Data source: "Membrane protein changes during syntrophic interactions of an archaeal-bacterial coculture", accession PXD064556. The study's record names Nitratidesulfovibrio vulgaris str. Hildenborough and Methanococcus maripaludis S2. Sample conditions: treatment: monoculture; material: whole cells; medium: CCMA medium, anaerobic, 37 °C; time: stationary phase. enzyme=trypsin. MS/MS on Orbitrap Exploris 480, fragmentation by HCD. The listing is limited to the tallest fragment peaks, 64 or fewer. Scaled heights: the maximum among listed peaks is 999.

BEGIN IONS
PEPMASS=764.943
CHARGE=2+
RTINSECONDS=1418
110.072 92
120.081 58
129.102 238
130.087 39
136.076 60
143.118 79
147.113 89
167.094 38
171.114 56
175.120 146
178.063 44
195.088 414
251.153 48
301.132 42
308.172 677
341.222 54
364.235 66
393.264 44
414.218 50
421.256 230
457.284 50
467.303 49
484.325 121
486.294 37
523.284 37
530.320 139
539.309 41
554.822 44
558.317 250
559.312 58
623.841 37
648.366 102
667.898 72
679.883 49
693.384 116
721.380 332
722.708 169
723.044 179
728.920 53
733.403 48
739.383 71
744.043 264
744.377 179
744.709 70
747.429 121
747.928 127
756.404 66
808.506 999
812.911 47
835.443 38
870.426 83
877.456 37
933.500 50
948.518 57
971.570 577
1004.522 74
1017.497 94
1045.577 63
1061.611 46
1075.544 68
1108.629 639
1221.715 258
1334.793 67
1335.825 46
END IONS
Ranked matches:
1. GHLLHYPQVPLVR: firm, 99%
PTMs: none
Chemical formula: C72H113N21O16
Monoisotopic mass: 1527.8674 Da
Backbone bonds with an ion: 7 of 12
Protein match: DNA-directed RNA polymerase subunit beta (rpoB1, Q6LXI9)
Position in protein: 177-189
Neutral mass: 1527.871 Da
Stretches of unproven order: G1-H2, P7-V9, P10-V12
Ion assignments:
* 110.072 = immonium H
* 136.076 = immonium Y
* 167.094 = a2+
* 175.120 = y1+
* 195.088 = b2+
* 251.153 = internal HL
* 301.132 = internal HY
* 308.172 = b3+
* 364.235 = internal HLL
* 393.264 = a4+
* 414.218 = internal LHY
* 421.256 = b4+
* 467.303 = y4-NH3+
* 484.325 = y4+
* 523.284 = b9++
* 530.320 = a5+
* 554.822 = y9++
* 558.317 = b5+
* 667.898 = y11++
* 693.384 = a6+
* 721.380 = b6+
* 808.506 = y7+
* 971.570 = y8+
* 1108.629 = y9+
* 1221.715 = y10+
* 1334.793 = y11+